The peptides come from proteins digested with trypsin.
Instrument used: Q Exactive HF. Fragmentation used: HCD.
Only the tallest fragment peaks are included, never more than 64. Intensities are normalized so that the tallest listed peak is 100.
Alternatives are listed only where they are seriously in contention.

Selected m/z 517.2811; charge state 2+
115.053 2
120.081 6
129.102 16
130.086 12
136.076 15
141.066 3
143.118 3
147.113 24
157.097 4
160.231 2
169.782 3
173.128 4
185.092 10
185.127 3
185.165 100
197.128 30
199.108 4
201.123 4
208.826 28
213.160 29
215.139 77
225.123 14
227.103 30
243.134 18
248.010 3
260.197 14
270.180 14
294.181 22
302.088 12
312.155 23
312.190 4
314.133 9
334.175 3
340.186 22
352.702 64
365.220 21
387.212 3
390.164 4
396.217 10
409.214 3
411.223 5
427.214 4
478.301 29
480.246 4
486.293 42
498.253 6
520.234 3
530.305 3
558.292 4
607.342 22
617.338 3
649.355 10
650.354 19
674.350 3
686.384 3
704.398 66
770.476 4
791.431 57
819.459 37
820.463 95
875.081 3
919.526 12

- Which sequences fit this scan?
  ELSPELAFK [almost certain, 99%]

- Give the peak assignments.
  [(120.08, "imm. F"), (129.10, "y(1)-H2O"), (130.09, "y(1)-NH3"), (147.11, "y(1)"), (157.10, "int. SP-CO"), (173.13, "int. LS-CO"), (185.09, "int. SP"), (185.13, "int. LA"), (199.11, "int. PE-CO"), (201.12, "int. LS"), (215.14, "a(2)"), (225.12, "b(2)-H2O"), (227.10, "int. PE"), (243.13, "b(2)"), (294.18, "y(2)"), (312.16, "b(3)-H2O"), (314.13, "int. SPE"), (340.19, "int. PEL"), (352.70, "y(6)++"), (365.22, "y(3)"), (387.21, "y(7)-H2O++"), (396.22, "y(7)++"), (409.21, "b(4)-H2O"), (411.22, "int. PELA"), (427.21, "b(4)"), (478.30, "y(4)"), (558.29, "int. PELAF"), (607.34, "y(5)"), (686.38, "y(6)-H2O"), (704.40, "y(6)"), (791.43, "y(7)")]

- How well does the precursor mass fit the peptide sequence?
  With a calculated m/z of 517.2819, the error comes to -1.5 ppm.

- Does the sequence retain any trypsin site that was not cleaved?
  Missed cleavages: none.